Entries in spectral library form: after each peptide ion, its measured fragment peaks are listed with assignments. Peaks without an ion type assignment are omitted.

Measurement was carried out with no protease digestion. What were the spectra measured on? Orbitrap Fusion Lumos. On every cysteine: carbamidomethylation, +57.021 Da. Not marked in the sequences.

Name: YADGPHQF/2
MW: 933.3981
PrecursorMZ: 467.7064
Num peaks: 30
110.071 4 immonium H
120.081 6 immonium F
136.076 100 immonium Y
166.086 2 y1
207.112 47 a2
207.122 2 internal-PH-CO
235.107 12 b2
235.119 4 internal-PH
266.124 3 internal-HQ
276.134 5 y2-H2O
277.118 4 y2-NH3
292.140 7 internal-GPH
294.144 3 y2
350.133 3 b3
363.176 2 internal-PHQ
407.166 11 internal-DGPH
420.198 7 internal-GPHQ
431.202 12 y3
511.227 1 y4-NH3
528.254 8 y4
568.250 5 y5-NH3
585.276 29 y5
613.272 1 a6
641.265 2 b6
682.292 3 y6-H2O
683.275 9 y6-NH3
700.303 42 y6
753.334 3 y7-H2O
754.313 5 y7-NH3
771.340 42 y7
Confidence: 99%